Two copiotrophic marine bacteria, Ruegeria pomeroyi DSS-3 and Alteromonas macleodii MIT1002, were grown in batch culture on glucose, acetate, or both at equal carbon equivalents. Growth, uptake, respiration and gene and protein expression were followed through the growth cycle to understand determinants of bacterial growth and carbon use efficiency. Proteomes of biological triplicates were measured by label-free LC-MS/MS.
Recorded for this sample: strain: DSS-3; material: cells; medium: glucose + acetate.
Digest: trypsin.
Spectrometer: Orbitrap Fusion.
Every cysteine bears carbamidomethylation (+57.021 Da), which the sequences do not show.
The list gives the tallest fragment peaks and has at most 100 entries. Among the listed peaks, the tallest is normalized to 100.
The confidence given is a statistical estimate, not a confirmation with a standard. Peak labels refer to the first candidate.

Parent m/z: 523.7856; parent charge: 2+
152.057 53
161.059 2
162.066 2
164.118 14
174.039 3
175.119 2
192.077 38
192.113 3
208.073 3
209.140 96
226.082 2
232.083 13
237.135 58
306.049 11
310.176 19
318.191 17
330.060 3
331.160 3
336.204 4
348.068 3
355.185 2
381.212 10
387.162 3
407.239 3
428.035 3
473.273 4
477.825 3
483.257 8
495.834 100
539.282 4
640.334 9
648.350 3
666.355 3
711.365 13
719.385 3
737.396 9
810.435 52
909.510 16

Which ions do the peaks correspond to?
ion	m/z
y2 +YK	310.176
y3 +A	381.212
y5 +GT	539.282
y6 +T	640.334
y7 +A	711.365
y8 +V	810.435
y9 +V	909.510
b2 +HV	237.135
b3 +V	336.204
b4 +A	407.239
b7 +TGT	666.355
b8 +A	737.396
b3-H2O	318.191
b7-H2O	648.350
b8-H2O	719.385
a2	209.140
internal ATGT	331.160

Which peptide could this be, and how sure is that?
HVVATGTAYK
Assignment confidence: confident